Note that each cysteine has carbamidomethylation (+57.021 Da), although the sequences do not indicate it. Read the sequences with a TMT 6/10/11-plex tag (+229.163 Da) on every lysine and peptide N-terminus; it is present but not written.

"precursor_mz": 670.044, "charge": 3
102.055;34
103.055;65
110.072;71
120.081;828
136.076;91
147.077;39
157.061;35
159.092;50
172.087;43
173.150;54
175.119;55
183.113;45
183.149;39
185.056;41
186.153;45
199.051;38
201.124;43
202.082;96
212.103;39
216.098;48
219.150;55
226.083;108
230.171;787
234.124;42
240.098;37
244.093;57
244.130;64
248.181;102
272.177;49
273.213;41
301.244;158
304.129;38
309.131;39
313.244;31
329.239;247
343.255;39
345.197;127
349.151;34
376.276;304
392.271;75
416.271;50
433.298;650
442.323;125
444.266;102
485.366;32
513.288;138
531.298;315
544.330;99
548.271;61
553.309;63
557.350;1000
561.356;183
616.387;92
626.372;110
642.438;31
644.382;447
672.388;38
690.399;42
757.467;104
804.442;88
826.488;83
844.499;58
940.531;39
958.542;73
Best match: DVSILSNFVNEQGK (high)
Modifications: only the fixed ones
Molecular formula: C83[13C]8H148N20[15N]2O28
Calculated mass: 2007.1043 Da
Protein match: Small ribosomal subunit protein bS18c (rps18, Q4G3D9)
Taxon: Emiliania huxleyi
Observed mass: 2007.110 Da
Stretches of unproven order: F8-V9
Fragment assignments: 102.055 -> immonium E; 120.081 -> immonium F; 183.113 -> int(SI-H2O); 201.124 -> int(SI); 202.082 -> int(SN); 216.098 -> int(NE-CO); 226.083 -> int(NE-H2O); 230.171 -> whole tag; 244.093 -> int(NE); 345.197 -> b1; 349.151 -> int(SNF); 376.276 -> y1; 416.271 -> a2; 433.298 -> y2; 444.266 -> b2; 513.288 -> b3-H2O; 531.298 -> b3; 544.330 -> y3-NH3; 561.356 -> y3; 616.387 -> a4; 626.372 -> b4-H2O; 644.382 -> b4; 672.388 -> y4-H2O; 690.399 -> y4; 757.467 -> b5; 804.442 -> y5; 826.488 -> b6-H2O; 844.499 -> b6; 940.531 -> b7-H2O; 958.542 -> b7

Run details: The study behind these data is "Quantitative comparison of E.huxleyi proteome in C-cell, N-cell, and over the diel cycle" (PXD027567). The sample material stems from Emiliania huxleyi. For digestion, trypsin was used. Measured on Q Exactive HF (HCD).